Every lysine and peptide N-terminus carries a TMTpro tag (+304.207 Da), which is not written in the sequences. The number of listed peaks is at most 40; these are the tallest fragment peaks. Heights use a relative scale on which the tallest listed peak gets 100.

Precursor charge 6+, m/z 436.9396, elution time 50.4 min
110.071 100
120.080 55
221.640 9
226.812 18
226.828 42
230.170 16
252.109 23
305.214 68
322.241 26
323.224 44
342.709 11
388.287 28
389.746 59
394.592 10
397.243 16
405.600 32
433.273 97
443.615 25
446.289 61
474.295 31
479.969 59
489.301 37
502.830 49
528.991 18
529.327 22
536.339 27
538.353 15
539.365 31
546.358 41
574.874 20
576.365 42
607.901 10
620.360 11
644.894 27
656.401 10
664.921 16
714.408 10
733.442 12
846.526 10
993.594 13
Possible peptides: {"QLVKHNHFLLNGKR": "99%"}
Modified residues: only the fixed ones; Formula: C101[13C]21H201N29[15N]6O27; Monoisotopic mass: 2615.5958 Da; Precursor error: -0.7 ppm; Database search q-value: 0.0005; Organism: Bdellovibrio bacteriovorus; Residues the ladder does not order: V3-K4, N11-R14
Fragment assignments:
110.07	Imm-H
120.08	Imm-F
252.11	int(HN)
305.21	cleaved tag
389.75	y4(2+)
405.60	b5(3+)
433.27	b1
443.62	b6(3+)
446.29	y5(2+)
489.30	b7(3+)
502.83	y6(2+)
529.33	b2-17
539.37	b4(2+)
546.36	b2
576.37	y7(2+)
607.90	b5(2+)
644.89	y8(2+)
656.40	b6-17(2+)
664.92	b6(2+)
733.44	b7(2+)

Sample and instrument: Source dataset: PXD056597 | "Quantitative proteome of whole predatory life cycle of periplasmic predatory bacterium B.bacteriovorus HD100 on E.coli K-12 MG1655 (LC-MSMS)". This sample is of Bdellovibrio bacteriovorus HD100 origin. Sample conditions: strain: HD100 and K-12 MG1655; material: cell pellet; genotype: wild type; medium: Ca/HEPES buffer. The proteins underwent trypsin digestion. The measurements were made on Orbitrap Fusion Lumos.